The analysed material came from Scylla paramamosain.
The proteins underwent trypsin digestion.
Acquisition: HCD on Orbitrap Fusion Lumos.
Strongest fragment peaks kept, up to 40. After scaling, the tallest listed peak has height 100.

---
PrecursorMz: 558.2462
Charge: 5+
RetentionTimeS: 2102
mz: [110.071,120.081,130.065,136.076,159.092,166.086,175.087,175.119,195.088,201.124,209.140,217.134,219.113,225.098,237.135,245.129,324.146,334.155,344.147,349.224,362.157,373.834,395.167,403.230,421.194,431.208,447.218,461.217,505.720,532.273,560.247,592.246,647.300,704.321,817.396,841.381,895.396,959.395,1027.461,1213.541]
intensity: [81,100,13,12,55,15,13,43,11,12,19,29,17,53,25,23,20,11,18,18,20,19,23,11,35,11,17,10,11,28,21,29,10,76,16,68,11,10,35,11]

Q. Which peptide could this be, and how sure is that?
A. SHHVHWHM[+15.9949]DFPFWWHGDEIDR [0.98]

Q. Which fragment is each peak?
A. 120.081: immonium F, 110.071: immonium H, 704.321: y(6), 841.381: y(7), 159.092: immonium W, 225.098: b(2), 175.119: y(1), 421.194: y(7)++, 1027.461: y(8), 217.134: int FP-CO, 592.246: b(9)++, 532.273: y(4), 237.135: int HV, 245.129: int FP, 395.167: b(9)+++, 324.146: int HW, 362.157: b(3), 209.140: int HV-CO, 344.147: b(3)-H2O, 403.230: y(3), 431.208: int PFW, 195.088: int HG, 505.720: y(8)-NH3++, 1213.541: y(9), 334.155: int FW, 647.300: y(5)

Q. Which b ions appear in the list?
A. b2, b3 and b9.

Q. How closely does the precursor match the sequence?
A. The mass error is -1.4 ppm, as the calculated m/z is 558.2470.